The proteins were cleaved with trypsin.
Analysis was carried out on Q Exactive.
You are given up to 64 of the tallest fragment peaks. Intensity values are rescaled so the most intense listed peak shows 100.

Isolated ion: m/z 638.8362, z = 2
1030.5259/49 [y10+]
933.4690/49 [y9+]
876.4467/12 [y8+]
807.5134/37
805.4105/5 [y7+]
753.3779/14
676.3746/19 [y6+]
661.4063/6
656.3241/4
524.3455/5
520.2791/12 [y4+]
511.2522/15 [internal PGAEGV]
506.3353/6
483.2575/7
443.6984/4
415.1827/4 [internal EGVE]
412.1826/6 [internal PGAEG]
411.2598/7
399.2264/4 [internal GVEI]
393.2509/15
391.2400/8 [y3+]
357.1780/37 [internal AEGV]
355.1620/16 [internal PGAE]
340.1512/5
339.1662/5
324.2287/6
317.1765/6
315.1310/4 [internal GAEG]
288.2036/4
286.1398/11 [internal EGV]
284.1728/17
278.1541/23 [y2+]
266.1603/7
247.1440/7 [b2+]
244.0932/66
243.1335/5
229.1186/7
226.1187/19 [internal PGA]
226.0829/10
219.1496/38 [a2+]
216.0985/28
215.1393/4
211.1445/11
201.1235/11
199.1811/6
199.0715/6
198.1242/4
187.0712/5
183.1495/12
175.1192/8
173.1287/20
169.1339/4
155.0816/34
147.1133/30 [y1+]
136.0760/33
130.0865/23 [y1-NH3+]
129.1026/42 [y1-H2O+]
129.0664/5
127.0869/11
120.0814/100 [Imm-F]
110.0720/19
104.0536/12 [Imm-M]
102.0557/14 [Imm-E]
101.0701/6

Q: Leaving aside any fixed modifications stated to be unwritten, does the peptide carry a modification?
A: The answer is no.

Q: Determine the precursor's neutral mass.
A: By the relation M = (m/z − 1.00728) × 2, M is 1275.658 Da.

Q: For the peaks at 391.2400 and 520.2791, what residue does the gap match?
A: Peak-to-peak difference 129.0391; matches glutamate (E), residue mass 129.0426.

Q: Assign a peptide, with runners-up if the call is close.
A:
  VFPGAEGVEIMK (99%)